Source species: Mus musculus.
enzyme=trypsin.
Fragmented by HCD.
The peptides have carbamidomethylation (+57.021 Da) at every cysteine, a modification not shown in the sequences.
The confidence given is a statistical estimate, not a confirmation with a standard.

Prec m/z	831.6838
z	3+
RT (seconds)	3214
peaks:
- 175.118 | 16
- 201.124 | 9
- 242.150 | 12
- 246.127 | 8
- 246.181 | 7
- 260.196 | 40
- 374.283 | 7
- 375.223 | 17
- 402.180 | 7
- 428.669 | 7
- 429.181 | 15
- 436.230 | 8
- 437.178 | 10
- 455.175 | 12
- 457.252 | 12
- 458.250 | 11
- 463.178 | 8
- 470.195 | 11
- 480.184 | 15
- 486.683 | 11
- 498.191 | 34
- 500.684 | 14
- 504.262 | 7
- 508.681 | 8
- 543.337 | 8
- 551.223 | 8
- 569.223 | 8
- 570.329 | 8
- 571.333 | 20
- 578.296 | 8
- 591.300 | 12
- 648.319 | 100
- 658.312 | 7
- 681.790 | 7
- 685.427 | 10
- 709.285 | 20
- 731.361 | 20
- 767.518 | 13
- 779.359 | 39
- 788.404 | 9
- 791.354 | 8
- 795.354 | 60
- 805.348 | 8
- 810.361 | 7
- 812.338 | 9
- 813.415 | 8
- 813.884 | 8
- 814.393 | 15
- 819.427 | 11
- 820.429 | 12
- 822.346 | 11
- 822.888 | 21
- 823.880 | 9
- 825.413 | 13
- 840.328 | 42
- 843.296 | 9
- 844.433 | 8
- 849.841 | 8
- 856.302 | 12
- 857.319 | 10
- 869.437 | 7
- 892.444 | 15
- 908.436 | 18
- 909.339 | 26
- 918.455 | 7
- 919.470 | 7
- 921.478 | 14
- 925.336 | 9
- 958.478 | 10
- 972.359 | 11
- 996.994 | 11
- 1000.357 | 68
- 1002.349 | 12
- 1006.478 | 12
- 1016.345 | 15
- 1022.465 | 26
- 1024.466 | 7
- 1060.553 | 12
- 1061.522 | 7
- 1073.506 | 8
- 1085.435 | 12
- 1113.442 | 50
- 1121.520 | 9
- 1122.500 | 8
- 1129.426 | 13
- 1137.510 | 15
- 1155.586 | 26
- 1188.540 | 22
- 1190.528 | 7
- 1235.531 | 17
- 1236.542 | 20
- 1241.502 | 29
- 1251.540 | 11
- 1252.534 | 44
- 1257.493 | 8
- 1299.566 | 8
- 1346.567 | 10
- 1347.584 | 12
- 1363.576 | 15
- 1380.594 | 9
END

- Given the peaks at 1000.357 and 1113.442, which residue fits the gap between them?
  The distance between the peaks is 113.085, which fits the residue mass of leucine or isoleucine (L/I), 113.084.

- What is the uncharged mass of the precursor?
  Neutral mass: 2492.030 Da; formula: (m/z − 1.00728) × 3.

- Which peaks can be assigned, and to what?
  - y2 +LK, 260.196
- y3 +D, 375.223
- y4 +E, 504.262
- y5 +S, 591.300
- y6 +G, 648.319
- y7 +M(ox), 795.354
- y8 +L, 908.436
- y10 +DN, 1137.510
- y11 +N(deam), 1252.534
- y12 +Q, 1380.594
- b5, 498.191
- b7 +PN, 709.285
- b8 +M, 840.328
- b9 +C, 1000.357
- b9²⁺, 500.684
- b10 +L, 1113.442
- b11 +Q, 1241.502
- b15²⁺, 849.841
- y8-CH4SO, 844.433
- y9-CH4SO, 958.478
- y10-CH4SO, 1073.506
- y11-CH4SO, 1188.540
- y12-NH3, 1363.576
- y12-H2O²⁺, 681.790
- b5-H2O, 480.184
- a5, 470.195
- a8, 812.338
- a9, 972.359
- internal LQ, 242.150
- internal CLQ, 402.180

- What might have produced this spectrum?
  DGTSHPNMCLQN(deam)DNLM(ox)GSEDLK
Confidence: 98%
Runners-up: -

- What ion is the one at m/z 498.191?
  Peak m/z 498.191 -> b5: the first 5 residues (DGTSH), charge 1+.